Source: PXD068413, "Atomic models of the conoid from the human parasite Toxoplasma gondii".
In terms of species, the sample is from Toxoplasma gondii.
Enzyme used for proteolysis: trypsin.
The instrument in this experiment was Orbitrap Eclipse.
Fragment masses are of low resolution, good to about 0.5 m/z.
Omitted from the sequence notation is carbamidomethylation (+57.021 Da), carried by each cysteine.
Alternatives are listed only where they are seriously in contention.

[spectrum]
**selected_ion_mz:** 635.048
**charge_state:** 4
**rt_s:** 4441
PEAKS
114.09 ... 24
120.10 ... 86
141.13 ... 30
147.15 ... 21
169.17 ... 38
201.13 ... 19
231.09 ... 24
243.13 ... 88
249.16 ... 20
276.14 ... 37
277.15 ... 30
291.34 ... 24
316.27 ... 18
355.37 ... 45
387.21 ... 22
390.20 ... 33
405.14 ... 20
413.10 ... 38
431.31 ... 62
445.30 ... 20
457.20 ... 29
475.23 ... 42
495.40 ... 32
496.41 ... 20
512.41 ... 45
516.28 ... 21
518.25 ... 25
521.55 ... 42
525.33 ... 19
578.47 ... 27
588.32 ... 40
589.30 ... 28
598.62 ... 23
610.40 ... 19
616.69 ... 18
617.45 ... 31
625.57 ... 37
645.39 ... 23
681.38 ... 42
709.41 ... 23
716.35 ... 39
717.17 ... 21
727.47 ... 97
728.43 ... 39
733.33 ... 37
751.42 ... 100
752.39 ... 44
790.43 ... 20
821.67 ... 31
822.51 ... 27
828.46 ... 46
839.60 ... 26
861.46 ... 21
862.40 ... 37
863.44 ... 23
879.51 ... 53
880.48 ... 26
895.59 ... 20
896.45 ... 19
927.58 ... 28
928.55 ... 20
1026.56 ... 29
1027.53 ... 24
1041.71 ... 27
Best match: PAPM[Oxidation]VSQPAPAFEAEAVM[Oxidation]ADGSFGK
Probability correct: 90%
Modifications: oxidation on M4 and oxidation on M18
Chemical formula: C111H169N27O37S2
Calculated mass: 2536.1614 Da
Intensity explained: 29%
Taxon: Toxoplasma gondii
Neutral mass: 2536.163 Da
Annotated peaks: 147.15 y1, 495.40 y5, 610.40 y6, 681.38 y7, 828.46 y8, 927.58 y9, 169.17 b2, 512.41 b5, 727.47 b7, 895.59 b9, 709.41 b7-H2O, 1041.71 b21-H2O 2+, 141.13 a2, 120.10 imm F, 728.43 b7 isotope, 928.55 y9 isotope